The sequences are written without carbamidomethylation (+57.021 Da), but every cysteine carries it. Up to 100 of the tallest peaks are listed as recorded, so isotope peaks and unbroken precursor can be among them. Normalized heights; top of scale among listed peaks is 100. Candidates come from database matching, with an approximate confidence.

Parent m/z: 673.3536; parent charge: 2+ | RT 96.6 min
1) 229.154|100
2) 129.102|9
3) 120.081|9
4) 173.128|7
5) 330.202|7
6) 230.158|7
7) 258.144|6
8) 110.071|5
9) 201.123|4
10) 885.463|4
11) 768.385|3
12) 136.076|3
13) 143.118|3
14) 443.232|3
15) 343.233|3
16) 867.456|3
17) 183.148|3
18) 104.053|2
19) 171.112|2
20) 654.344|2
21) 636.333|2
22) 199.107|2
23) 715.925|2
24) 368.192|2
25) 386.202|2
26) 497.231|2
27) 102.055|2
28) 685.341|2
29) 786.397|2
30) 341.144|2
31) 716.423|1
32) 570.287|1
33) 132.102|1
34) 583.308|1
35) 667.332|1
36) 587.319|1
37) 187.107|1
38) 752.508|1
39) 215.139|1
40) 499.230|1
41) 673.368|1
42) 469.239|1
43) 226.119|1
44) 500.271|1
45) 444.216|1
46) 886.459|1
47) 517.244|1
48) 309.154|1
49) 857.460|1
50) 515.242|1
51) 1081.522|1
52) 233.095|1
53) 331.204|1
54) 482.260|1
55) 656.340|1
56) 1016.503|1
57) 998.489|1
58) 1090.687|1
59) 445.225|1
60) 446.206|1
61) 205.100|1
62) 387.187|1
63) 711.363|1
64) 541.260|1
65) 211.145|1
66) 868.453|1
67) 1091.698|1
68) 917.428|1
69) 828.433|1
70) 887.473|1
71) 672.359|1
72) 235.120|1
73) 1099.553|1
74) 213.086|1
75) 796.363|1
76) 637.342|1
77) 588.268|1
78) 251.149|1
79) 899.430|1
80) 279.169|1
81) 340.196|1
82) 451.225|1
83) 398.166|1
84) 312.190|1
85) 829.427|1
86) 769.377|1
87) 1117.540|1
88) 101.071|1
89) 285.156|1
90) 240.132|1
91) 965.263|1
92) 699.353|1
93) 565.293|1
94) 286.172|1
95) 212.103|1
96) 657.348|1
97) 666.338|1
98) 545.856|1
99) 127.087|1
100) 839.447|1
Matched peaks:
  229.15 y2
  173.13 a2
  330.20 y3
  230.16 y2 iso1
  258.14 b3
  201.12 b2
  885.46 b10
  768.39 b9-H2O
  143.12 internal LG-CO
  443.23 y4-H2O
  867.46 b10-H2O
  104.05 imm. M
  171.11 internal LG
  654.34 b7-H2O
  199.11 internal TP
  102.06 imm. E
  786.40 b9
  132.10 y1
  583.31 b6-H2O
  500.27 b5
  886.46 b10 iso1
  233.10 internal MT
  331.20 y3 iso1
  482.26 b5-H2O
  656.34 y7-H2O
  1016.50 b11
  998.49 b11-H2O
  205.10 internal MT-CO
  711.36 b8-H2O
  211.15 y2-H2O
  868.45 b10-H2O iso1
  828.43 y9-H2O
  1099.55 b12-H2O
  312.19 y3-H2O
  285.16 internal AGGV
  240.13 b3-H2O
  657.35 y7-H2O iso1
Ranking:
- SLGIETAGGVMTPL | 99%
PTMs: none
Monoisotopic mass: 1344.6959 Da
Error: -2.4 ppm
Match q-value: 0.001
From protein: Heat shock-related 70 kDa protein 2 (HSPA2, P54652)
Order not fixed by the main ion series: S1-L2, I4-E5, T6-G9

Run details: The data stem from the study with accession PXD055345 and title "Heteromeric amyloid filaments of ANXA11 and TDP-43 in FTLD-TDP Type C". Taxon: Homo sapiens. Recorded for this sample: material: prefrontal cortex, sarkosyl-insoluble filament extract; clinical group: FTLD-TDP type C; extract: sarkosyl-insoluble, chymotrypsin digest; fraction: 5. The proteins underwent chymotrypsin digestion. For these measurements the instrument was Q Exactive Plus and fragmentation was done by HCD.